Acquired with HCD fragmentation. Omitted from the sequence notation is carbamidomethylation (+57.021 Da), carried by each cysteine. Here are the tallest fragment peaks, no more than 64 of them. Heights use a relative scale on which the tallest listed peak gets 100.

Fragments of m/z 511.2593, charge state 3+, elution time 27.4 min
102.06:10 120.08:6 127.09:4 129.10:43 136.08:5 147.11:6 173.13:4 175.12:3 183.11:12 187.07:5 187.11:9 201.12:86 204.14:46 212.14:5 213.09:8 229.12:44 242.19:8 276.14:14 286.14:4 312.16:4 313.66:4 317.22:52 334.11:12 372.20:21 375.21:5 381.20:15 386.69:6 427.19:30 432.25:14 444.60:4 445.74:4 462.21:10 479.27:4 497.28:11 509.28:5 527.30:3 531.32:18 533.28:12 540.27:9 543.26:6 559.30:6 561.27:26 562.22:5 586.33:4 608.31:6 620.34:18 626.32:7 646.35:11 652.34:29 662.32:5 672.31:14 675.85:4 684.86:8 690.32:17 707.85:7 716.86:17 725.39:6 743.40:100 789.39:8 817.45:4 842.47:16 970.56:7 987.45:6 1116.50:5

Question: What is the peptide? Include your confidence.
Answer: VEGEM[Oxidation]KVPDVDIKG [high]

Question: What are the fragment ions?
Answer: 204.14 y(2), 317.22 y(3), 432.25 y(4), 531.32 y(5), 646.35 y(6), 743.40 y(7), 372.20 y(7)++, 842.47 y(8), 970.56 y(9), 559.30 y(10)++, 652.34 y(12)++, 716.86 y(13)++, 229.12 b(2), 286.14 b(3), 562.22 b(5), 690.32 b(6), 789.39 b(7), 187.11 y(2)-NH3, 725.39 y(7)-H2O, 527.30 y(10)-CH4SO++, 620.34 y(12)-CH4SO++, 684.86 y(13)-CH4SO++, 707.85 y(13)-H2O++, 626.32 b(6)-CH4SO, 672.31 b(6)-H2O, 201.12 a(2), 662.32 a(6), 187.07 int(EG), 213.09 int(PD), 242.19 int(IK), 276.14 int(M[Oxidation]K), 312.16 int(VPD), 334.11 int(GEM[Oxidation]), 375.21 int(M[Oxidation]KV), 427.19 int(PDVD), 462.21 int(GEM[Oxidation]K), 540.27 int(PDVDI), 102.06 immonium E

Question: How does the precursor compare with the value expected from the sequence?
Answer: Expected m/z 511.2606; deviation -2.5 ppm.

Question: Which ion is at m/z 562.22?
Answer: Peak m/z 562.22 -> b(5): the first 5 residues (VEGEM), charge 1+.

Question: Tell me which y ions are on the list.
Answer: y2, y3, y4, y5, y6, y7, y8, y9, y10, y12 and y13.

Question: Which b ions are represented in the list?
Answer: b2, b3, b5, b6 and b7.